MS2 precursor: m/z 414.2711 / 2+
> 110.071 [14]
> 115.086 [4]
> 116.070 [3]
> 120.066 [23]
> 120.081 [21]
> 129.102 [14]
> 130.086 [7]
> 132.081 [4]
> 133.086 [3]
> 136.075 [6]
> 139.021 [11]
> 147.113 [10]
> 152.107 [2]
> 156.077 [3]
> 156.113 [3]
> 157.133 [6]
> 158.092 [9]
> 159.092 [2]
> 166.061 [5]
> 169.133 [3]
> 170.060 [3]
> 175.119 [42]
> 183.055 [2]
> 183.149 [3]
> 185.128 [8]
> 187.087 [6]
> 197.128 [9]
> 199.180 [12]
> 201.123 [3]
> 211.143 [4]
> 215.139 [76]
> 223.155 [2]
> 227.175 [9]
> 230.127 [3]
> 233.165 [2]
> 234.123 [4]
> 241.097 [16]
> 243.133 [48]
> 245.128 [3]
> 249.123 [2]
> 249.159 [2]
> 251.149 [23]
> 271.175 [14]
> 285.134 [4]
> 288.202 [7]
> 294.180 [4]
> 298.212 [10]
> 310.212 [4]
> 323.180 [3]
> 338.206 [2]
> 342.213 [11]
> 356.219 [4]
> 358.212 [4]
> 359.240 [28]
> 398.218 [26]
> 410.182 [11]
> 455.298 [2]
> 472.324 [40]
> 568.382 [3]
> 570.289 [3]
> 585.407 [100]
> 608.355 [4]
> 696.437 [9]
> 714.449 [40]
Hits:
1. LELLALR | favoured, 80%
2. LEIIALR | outside chance, 10%
3. IEIIALR | outside chance, 10%
Mass alone cannot separate the I and L versions.
Fragment ions, taking the likeliest candidate:
> 110.071 [14] = unknown
> 115.086 [4] = unknown
> 116.070 [3] = unknown
> 120.066 [23] = unknown
> 120.081 [21] = unknown
> 129.102 [14] = unknown
> 130.086 [7] = unknown
> 132.081 [4] = unknown
> 133.086 [3] = unknown
> 136.075 [6] = unknown
> 139.021 [11] = unknown
> 147.113 [10] = unknown
> 152.107 [2] = unknown
> 156.077 [3] = unknown
> 156.113 [3] = unknown
> 157.133 [6] = int LA-CO
> 158.092 [9] = y1-NH3
> 159.092 [2] = unknown
> 166.061 [5] = unknown
> 169.133 [3] = unknown
> 170.060 [3] = unknown
> 175.119 [42] = y1
> 183.055 [2] = unknown
> 183.149 [3] = unknown
> 185.128 [8] = int LA
> 187.087 [6] = unknown
> 197.128 [9] = unknown
> 199.180 [12] = int LL-CO
> 201.123 [3] = unknown
> 211.143 [4] = unknown
> 215.139 [76] = a2
> 223.155 [2] = unknown
> 227.175 [9] = int LL
> 230.127 [3] = unknown
> 233.165 [2] = unknown
> 234.123 [4] = unknown
> 241.097 [16] = unknown
> 243.133 [48] = b2
> 245.128 [3] = unknown
> 249.123 [2] = unknown
> 249.159 [2] = unknown
> 251.149 [23] = unknown
> 271.175 [14] = y2-NH3
> 285.134 [4] = unknown
> 288.202 [7] = y2
> 294.180 [4] = unknown
> 298.212 [10] = int LLA
> 310.212 [4] = unknown
> 323.180 [3] = unknown
> 338.206 [2] = b3-H2O
> 342.213 [11] = y3-NH3
> 356.219 [4] = b3
> 358.212 [4] = unknown
> 359.240 [28] = y3
> 398.218 [26] = unknown
> 410.182 [11] = unknown
> 455.298 [2] = y4-NH3
> 472.324 [40] = y4
> 568.382 [3] = y5-NH3
> 570.289 [3] = unknown
> 585.407 [100] = y5
> 608.355 [4] = unknown
> 696.437 [9] = y6-H2O
> 714.449 [40] = y6

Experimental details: Species listed for the study: Spodoptera frugiperda and Trichoplusia ni. Sample details: strain: Sf21; material: cells; extract: tryptic peptides, high pH reversed-phase prefractionated; method: MaxQuant Andromeda peak list, HCD FTMS. Enzyme used for proteolysis: trypsin. Fragments with a clear isotope pattern were recalculated as singly charged ions.